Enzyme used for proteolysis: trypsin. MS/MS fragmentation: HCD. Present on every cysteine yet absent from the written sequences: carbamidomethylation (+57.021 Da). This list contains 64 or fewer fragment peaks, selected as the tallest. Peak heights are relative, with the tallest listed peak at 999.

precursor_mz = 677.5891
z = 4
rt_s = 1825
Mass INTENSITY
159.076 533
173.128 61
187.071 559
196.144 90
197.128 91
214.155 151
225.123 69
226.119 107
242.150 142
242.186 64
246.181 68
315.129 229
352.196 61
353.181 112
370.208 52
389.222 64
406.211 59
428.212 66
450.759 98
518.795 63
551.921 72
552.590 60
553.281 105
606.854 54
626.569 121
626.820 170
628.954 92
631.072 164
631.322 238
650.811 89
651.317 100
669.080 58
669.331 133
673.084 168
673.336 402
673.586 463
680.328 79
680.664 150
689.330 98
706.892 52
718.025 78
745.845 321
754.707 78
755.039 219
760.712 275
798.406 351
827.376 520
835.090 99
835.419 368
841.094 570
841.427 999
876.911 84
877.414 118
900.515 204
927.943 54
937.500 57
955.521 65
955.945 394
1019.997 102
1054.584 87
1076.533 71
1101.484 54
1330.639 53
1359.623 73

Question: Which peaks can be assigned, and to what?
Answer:
| m/z | ion |
|---|---|
| 159.076 | a2+ |
| 187.071 | b2+ |
| 214.155 | internal QI-CO |
| 242.150 | internal QI |
| 242.186 | internal LK |
| 246.181 | y2+ |
| 315.129 | b3+ |
| 370.208 | internal QIQ |
| 406.211 | y3+ |
| 428.212 | b4+ |
| 518.795 | b10-H2O++ |
| 551.921 | y13+++ |
| 553.281 | y4+ |
| 631.072 | y21++++ |
| 631.322 | y21++++ 13C |
| 673.084 | p-H2O++++ |
| 673.336 | p-NH3++++ |
| 673.586 | p-NH3++++ 13C |
| 680.328 | y17+++ |
| 680.664 | y17+++ 13C |
| 718.025 | y18+++ |
| 745.845 | y12++ |
| 760.712 | y19+++ |
| 798.406 | y20+++ |
| 827.376 | y13++ |
| 841.094 | y21+++ |
| 841.427 | y21+++ 13C |
| 876.911 | y14++ |
| 877.414 | y14++ 13C |
| 937.500 | b9-H2O+ |
| 955.521 | b9+ |
| 955.945 | y16++ |
| 1019.997 | y17++ |
| 1054.584 | b10+ |
| 1076.533 | y18++ |
| 1359.623 | y11-NH3+ |

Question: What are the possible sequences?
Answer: GEQIQLKGTVYNYRTSGMQFCVK
Estimated probability: 0.99